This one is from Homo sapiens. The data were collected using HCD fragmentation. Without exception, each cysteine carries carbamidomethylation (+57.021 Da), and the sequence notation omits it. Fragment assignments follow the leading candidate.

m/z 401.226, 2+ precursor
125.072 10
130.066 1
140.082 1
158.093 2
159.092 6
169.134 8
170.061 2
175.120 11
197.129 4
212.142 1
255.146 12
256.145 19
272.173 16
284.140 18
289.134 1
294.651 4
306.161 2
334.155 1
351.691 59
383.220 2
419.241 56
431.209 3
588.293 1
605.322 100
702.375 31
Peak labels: y1 at 175.120, y2 at 272.173, y3 at 419.241, y4 at 605.322, y5 at 702.375, y5(2+) at 351.691, b2 at 197.129, y1-NH3 at 158.093, y2-NH3 at 255.146, y4-NH3 at 588.293, y4-NH3(2+) at 294.651, a2 at 169.134, internal-PW-CO at 256.145, internal-PW at 284.140, internal-WF-CO at 306.161, internal-WF at 334.155, internal-PWF at 431.209, imm(W) at 159.092
Candidates, best first:
* VPWFPR (confidence 0.99)
Intensity explained: 95%
Bonds covered: 5 of 5
Precursor neutral mass: 800.437 Da